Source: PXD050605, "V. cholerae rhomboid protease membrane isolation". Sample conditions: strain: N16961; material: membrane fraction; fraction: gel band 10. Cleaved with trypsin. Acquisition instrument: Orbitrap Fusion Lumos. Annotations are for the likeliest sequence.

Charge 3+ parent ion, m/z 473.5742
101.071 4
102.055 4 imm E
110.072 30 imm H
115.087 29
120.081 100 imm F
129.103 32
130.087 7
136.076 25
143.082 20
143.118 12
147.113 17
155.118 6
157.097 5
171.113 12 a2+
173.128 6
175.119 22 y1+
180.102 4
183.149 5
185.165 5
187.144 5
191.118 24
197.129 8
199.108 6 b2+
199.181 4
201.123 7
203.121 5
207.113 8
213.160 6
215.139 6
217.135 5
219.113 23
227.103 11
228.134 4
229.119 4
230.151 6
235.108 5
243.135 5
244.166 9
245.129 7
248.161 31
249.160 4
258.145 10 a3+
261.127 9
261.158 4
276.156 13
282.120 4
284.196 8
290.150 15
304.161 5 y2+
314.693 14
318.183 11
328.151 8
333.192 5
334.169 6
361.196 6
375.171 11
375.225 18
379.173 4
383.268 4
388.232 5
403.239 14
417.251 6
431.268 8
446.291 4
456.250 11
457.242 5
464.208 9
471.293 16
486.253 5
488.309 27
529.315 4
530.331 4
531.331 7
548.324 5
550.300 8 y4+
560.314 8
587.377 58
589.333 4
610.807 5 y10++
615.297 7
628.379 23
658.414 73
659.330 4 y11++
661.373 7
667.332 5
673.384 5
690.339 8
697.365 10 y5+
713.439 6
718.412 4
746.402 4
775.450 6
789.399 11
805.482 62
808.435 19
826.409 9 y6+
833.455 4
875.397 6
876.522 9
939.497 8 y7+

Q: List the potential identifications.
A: TPSGHLEFFVER
Probability correct: 99%
Not ruled out: none close
Apparently also in the isolation window: AAFAVLVEK, 2+, precursor 474.28. Ions: 143.08 (b2+), 147.11 (y1+), 276.16 (y2+), 290.15 (b3+), 375.23 (y3+), 488.31 (y4+), 587.38 (y5+), 658.41 (y6+), 805.48 (y7+), 876.52 (y8+)